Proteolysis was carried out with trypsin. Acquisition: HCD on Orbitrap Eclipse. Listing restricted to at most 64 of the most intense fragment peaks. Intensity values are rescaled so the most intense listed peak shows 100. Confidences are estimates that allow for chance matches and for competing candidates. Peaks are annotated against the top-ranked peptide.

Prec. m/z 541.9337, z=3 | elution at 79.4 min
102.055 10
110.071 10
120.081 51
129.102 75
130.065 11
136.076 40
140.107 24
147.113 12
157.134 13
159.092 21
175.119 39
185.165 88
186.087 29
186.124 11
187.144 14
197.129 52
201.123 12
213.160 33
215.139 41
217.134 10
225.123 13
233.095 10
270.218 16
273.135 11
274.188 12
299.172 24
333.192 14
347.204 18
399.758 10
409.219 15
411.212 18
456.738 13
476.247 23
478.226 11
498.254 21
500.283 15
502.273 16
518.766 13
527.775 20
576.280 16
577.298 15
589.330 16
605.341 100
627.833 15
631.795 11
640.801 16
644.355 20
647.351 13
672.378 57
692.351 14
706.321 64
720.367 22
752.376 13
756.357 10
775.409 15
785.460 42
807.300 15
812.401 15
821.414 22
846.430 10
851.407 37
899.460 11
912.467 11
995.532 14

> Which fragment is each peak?
175.12 y1 +R, 409.22 y3 +AY, 605.34 y5 +PV, 720.37 y6 +D, 851.41 y7 +M, 518.77 y9 2+ +GK, 576.28 y10 2+ +D, 640.80 y11 2+ +E, 706.32 y12 2+ +M, 213.16 b2 +LV, 631.80 y11-H2O 2+, 756.36 b7-NH3, 185.17 a2, 812.40 precursor 2+, 102.06 immonium E, 136.08 immonium Y

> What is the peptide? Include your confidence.
LVMEDGKMDPVAYR
Chance of being right: 99%
Probable co-eluting peptide: ELETVAAHQFPEVR, 3+, precursor 542.61. Ions: 274.19 y2, 500.28 y4, 647.35 y5, 775.41 y6, 912.47 y7